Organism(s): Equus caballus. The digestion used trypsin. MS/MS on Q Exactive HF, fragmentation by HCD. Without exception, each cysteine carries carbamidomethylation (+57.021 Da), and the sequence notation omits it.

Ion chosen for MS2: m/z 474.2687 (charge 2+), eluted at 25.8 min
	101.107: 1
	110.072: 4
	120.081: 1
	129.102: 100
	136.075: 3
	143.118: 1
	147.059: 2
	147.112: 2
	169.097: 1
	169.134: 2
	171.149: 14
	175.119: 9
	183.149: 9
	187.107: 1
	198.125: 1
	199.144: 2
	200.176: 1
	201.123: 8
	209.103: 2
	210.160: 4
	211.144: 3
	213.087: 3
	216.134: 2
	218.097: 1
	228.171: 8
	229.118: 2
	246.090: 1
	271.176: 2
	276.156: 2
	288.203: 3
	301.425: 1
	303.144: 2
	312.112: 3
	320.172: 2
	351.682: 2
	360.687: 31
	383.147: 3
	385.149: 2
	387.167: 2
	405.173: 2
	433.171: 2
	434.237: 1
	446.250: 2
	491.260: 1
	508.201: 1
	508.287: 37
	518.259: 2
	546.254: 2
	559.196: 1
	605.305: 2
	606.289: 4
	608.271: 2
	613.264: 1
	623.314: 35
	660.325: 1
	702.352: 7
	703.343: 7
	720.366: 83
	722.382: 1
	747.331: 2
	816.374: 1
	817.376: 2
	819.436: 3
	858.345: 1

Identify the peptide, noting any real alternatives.
1. KVPN(deam)GYLR, confident

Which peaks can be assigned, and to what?
175.119 y(1), 288.203 y(2), 508.287 y(4), 623.314 y(5), 720.366 y(6), 360.687 y(6)(2+), 819.436 y(7), 228.171 b(2), 271.176 y(2)-NH3, 434.237 y(3)-NH3, 491.260 y(4)-NH3, 606.289 y(5)-NH3, 703.343 y(6)-NH3, 210.160 b(2)-H2O, 211.144 b(2)-NH3, 101.107 a(1), 200.176 a(2), 213.087 int. PN(deam), 433.171 int. PN(deam)GY, 546.254 int. PN(deam)GYL, 136.075 Imm-Y

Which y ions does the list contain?
y1, y2, y4, y5, y6 and y7.

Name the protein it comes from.
Tartrate-resistant acid phosphatase type 5 (ACP5, F6WFF6), residues 273 to 280.

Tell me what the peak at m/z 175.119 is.
The ion at m/z 175.119 is y(1), corresponding to the last residue (R), charge 1+.